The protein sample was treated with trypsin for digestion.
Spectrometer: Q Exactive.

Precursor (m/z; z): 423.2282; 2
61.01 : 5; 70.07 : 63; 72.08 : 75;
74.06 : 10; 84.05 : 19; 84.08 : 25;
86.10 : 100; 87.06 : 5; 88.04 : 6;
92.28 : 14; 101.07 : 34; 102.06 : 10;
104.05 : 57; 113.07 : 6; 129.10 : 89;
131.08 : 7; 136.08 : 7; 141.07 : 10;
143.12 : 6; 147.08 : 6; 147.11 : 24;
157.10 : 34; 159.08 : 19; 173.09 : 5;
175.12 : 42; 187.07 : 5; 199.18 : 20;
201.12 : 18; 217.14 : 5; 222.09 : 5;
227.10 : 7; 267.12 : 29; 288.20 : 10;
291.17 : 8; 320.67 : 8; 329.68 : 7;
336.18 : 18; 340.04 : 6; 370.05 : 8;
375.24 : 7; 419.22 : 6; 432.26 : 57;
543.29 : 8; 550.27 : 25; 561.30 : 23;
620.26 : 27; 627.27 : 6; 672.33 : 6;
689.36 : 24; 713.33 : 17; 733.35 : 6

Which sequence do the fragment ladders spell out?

Precursor at m/z 423.2282 and 2+, hence neutral mass 844.442 Da.

In the y series, reading runs from the C-terminus and begins at water plus a proton (19.018):
y1 175.12: +156.10 = R
y2 288.20: +113.08 = L/I
y3 375.24: +87.04 = S
y4 432.26: +57.02 = G
y5 561.30: +129.04 = E
y6 689.36: +128.06 = Q
The gap from the last y ion to the whole peptide (MH+) is 156.09, which corresponds to a gap (could be R, or G + V, in either order)

From these steps alone: [156.09 Da]QEGSLR. I and L are not distinguished.

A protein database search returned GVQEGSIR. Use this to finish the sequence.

GV weighs 156.090, for the gap of 156.09.
Peptide mass: 844.440 Da (calculated).

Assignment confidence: 99%
Fragment assignments: 72.08: imm V | 84.05: imm E-H2O | 86.10: imm L/I | 101.07: imm Q | 102.06: imm E | 129.10: a2 | 157.10: b2 | 159.08: internal-EG-CO | 175.12: y1 | 187.07: internal-EG | 201.12: internal-SI | 288.20: y2 | 336.18: y6-H2O^2 | 375.24: y3 | 432.26: y4 | 543.29: y5-H2O | 561.30: y5 | 672.33: y6-NH3 | 689.36: y6